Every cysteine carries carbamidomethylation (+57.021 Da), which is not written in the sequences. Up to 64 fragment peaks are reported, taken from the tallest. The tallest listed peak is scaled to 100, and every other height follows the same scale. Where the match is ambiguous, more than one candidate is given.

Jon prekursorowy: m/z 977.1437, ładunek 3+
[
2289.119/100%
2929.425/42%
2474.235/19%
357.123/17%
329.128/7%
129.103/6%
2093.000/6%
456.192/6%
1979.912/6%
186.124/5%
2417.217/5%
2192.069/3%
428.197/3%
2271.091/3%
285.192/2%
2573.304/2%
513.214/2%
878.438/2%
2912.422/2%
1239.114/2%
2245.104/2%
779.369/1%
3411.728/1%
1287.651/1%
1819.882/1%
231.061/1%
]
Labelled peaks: 1819.882 = y16 | 1979.912 = y17 +C | 2093.000 = y18 +I | 2192.069 = y19 +V | 2289.119 = y20 +P | 2417.217 = y21 +K | 2474.235 = y22 +G | 2573.304 = y23 +V | 357.123 = b3 +CN(-nh3)V | 456.192 = b4 +V | 513.214 = b5 +G | 2271.091 = y20-H2O | 329.128 = a3 | 428.197 = a4 | 2929.425 = precursor | 186.124 = internal GK | 285.192 = internal VGK
Possible peptides:
#1 CN(-nh3)VVGKPVICATQMLESMTSNPRPTR (40%)
#2 none of these (60%)
Observed mass: 2928.409 Da

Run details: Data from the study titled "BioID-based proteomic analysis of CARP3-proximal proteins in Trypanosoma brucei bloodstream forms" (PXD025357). The sample was taken from Trypanosoma brucei. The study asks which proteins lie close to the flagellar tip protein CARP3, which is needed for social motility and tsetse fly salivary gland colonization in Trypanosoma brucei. Sample conditions: material: cells; time: bloodstream form. For digestion, trypsin was used. Source instrument: Q Exactive. Peaks come from MaxQuant's processed lists, in which most multiply charged fragments are given as 1+.